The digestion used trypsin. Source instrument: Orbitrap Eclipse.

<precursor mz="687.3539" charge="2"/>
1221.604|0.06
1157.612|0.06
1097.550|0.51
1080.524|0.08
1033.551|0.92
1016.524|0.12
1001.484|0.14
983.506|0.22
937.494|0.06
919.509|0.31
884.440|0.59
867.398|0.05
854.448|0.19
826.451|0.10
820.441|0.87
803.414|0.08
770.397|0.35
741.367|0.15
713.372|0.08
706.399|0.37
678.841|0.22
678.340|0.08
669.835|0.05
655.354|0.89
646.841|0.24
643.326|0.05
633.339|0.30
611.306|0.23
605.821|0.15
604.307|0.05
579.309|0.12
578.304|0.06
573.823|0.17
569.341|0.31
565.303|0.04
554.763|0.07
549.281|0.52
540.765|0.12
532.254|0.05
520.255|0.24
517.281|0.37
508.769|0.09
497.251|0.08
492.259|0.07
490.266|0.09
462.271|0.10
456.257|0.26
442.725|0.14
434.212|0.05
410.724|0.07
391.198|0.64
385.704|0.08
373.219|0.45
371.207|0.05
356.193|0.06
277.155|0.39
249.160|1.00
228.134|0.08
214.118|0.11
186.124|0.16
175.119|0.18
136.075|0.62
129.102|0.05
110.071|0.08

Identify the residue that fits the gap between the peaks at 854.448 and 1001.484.
Peak-to-peak difference 147.036; matches methionine (M) with oxidation, residue mass 147.035.

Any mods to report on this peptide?
Yes, modified as follows: oxidation on M8.

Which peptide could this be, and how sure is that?
YINVNHLM[+15.9949]PTR (0.99)

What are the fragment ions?
175.119	y1
373.219	y3
520.255	y4
633.339	y5
770.397	y6
385.704	y6^2
884.440	y7
442.725	y7^2
983.506	y8
492.259	y8^2
1097.550	y9
549.281	y9^2
605.821	y10^2
277.155	b2
391.198	b3
490.266	b4
604.307	b5
741.367	b6
854.448	b7
1001.484	b8
356.193	y3-NH3
456.257	y4-CH4SO
569.341	y5-CH4SO
706.399	y6-CH4SO
820.441	y7-CH4SO
410.724	y7-CH4SO^2
434.212	y7-NH3^2
919.509	y8-CH4SO
1033.551	y9-CH4SO
517.281	y9-CH4SO^2
573.823	y10-CH4SO^2
937.494	b8-CH4SO
1080.524	b9-H2O
540.765	b9-H2O^2
249.160	a2
462.271	a4
713.372	a6
655.354	precursor-CH4SO^2
678.841	precursor-NH3^2
186.124	int NV-CO
214.118	int NV
228.134	int IN
110.071	Imm-H
136.075	Imm-Y